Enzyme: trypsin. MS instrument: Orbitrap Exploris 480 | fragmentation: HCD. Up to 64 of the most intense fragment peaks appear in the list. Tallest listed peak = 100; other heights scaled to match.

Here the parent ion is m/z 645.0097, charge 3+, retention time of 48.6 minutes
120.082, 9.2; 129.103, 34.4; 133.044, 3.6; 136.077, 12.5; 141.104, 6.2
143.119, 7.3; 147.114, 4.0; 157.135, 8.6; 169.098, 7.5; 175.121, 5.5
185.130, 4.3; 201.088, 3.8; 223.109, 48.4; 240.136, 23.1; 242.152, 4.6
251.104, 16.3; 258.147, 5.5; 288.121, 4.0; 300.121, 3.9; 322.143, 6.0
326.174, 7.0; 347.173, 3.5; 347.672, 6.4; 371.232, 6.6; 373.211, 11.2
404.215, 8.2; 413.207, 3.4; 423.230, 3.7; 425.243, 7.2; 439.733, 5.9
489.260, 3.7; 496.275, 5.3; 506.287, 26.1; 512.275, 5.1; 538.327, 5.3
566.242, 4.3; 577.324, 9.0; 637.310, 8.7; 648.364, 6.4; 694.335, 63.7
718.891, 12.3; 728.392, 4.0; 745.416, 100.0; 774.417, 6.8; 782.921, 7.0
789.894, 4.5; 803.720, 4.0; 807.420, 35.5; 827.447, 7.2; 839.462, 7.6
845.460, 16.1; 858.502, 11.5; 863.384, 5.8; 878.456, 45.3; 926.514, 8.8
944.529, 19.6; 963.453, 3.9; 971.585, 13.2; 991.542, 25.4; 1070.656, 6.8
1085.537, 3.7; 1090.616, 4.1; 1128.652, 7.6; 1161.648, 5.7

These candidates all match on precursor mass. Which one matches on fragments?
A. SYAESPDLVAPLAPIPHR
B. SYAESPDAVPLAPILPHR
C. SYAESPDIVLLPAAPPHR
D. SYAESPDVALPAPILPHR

Option: C; peptide: SYAESPDIVLLPAAPPHR. Totals of matched b and y ions: 6 for A, 3 for B, 12 for C and 3 for D.

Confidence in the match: 0.99
Fragment ions: 136.08 [imm. Y]; 175.12 [y(1)]; 223.11 [a(2)]; 240.14 [int(PAA)]; 251.10 [b(2)]; 288.12 [int(AES)]; 300.12 [int(SPD)]; 322.14 [b(3)]; 326.17 [int(PDI)]; 373.21 [y(7)^2+]; 413.21 [int(SPDI)]; 425.24 [int(PDIV)]; 489.26 [y(4)-NH3]; 506.29 [y(4)]; 538.33 [int(PDIVL)]; 577.32 [y(5)]; 648.36 [y(6)]; 728.39 [y(7)-NH3]; 745.42 [y(7)]; 858.50 [y(8)]; 863.38 [b(8)]; 971.59 [y(9)]; 1070.66 [y(10)]